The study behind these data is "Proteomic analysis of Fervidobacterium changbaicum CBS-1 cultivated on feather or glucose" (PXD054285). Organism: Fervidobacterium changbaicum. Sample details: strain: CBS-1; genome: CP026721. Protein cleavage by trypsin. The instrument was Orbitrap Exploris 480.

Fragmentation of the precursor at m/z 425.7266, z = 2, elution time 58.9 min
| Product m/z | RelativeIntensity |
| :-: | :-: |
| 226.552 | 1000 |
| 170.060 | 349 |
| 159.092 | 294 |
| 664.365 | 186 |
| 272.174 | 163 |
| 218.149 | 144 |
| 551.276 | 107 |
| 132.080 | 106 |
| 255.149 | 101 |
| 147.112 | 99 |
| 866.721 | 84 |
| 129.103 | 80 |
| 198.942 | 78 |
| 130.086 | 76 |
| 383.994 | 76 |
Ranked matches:
1. WIDFAAK (confidence 0.85)
PTMs: none
Elemental formula: C42H59N9O10
Theoretical neutral mass: 849.4385 Da
Bonds covered: 4 of 6
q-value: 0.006
Species: Fervidobacterium changbaicum
Order not shown by the fragments: D3-A5
Fragment assignments: 129.103 = y_1-H2O; 130.086 = y_1-NH3; 147.112 = y_1; 159.092 = imm. W; 218.149 = y_2; 272.174 = a_2; 551.276 = y_5; 664.365 = y_6